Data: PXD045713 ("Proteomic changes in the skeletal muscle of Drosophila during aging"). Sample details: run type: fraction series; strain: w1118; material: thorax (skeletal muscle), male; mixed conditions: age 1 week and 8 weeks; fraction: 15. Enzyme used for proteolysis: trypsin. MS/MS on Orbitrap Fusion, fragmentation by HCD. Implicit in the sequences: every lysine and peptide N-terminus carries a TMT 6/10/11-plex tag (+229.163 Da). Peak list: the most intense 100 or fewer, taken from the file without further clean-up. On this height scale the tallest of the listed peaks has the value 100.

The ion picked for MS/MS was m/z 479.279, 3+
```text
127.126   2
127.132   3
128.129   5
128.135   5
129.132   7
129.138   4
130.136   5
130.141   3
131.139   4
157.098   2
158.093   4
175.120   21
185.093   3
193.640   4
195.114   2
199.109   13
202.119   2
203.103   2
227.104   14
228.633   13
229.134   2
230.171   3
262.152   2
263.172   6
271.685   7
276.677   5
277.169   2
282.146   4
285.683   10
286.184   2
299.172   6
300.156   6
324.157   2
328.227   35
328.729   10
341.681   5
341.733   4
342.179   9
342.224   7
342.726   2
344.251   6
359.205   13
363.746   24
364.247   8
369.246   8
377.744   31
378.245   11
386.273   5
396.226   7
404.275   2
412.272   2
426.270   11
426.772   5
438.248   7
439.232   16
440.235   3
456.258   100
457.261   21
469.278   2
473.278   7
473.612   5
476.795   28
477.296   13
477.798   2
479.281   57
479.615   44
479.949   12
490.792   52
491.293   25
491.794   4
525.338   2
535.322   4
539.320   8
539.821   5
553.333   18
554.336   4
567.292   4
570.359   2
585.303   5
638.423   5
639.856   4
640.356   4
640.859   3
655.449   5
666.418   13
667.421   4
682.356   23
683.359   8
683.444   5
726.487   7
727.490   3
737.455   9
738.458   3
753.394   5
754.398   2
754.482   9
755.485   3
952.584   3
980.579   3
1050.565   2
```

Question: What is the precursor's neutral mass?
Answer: Evaluating 3 × (m/z − 1.00728) gives 1434.815 Da.

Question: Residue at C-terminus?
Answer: Arginine, symbol R.

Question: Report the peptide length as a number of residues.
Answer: 11 residues in total.

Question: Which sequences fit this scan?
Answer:
  RPSLAPEPPSR (0.99)

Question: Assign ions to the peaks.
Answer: y4+ (456.258) | prec+++ (479.281) | b7++ (490.792) | prec+++ M+1 (479.615) | b5++ (377.744) | b7++ M+1 (491.293) | y6+ (682.356) | y1+ (175.120) | y4+ M+1 (457.261) | b3-NH3+ (553.333) | y4-NH3+ (439.232) | internal PE (227.104) | y4++ (228.633) | b4-NH3+ (666.418) | internal PE-CO (199.109) | y3+ (359.205) | prec+++ M+2 (479.949) | b5++ M+1 (378.245) | b6++ (426.270) | b3++ (285.683) | b5-NH3+ (737.455) | y3-NH3+ (342.179) | b5+ (754.482) | b8++ (539.320) | y6+ M+1 (683.359) | a5+ (726.487) | b4++ (342.224) | prec-H2O+++ (473.278) | tag reporter (129.132) | y4-H2O+ (438.248) | prec-H2O+++ M+1 (473.612) | b1+ (386.273) | y5+ (585.303) | tag reporter (130.136) | a4+ (655.449) | y6++ (341.681) | tag reporter (128.129) | y7+ (753.394) | tag reporter (128.135) | b4+ (683.444) | b3-H2O++ (276.677) | b8++ M+1 (539.821) | b6++ M+1 (426.772) | b7++ M+2 (491.794) | b1++ (193.640) | tag reporter (129.138) | b3-NH3+ M+1 (554.336) | b4-NH3+ M+1 (667.421) | tag reporter (131.139) | y5-H2O+ (567.292) | y1-NH3+ (158.093) | internal PPS (282.146) | internal PS (185.093) | a7+ (952.584) | b7+ (980.579) | b5-NH3+ M+1 (738.458) | tag ion (230.171) | y4-NH3+ M+1 (440.235) | tag reporter (127.132) | tag reporter (130.141) | b5+ M+1 (755.485) | a5+ M+1 (727.490) | y10+ (1050.565) | internal PEP (324.157) | y4++ M+1 (229.134) | b3-NH3++ (277.169) | b3++ M+1 (286.184) | tag reporter (127.126) | internal PP (195.114) | y2+ (262.152) | b3+ (570.359) | y7+ M+1 (754.398) | b4++ M+1 (342.726) | internal PS-CO (157.098)

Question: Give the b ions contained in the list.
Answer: b1, b3, b4, b5, b6, b7 and b8.

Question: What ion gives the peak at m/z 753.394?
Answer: m/z 753.394 is labelled y7+, which refers to the last 7 residues (APEPPSR), charge 1+.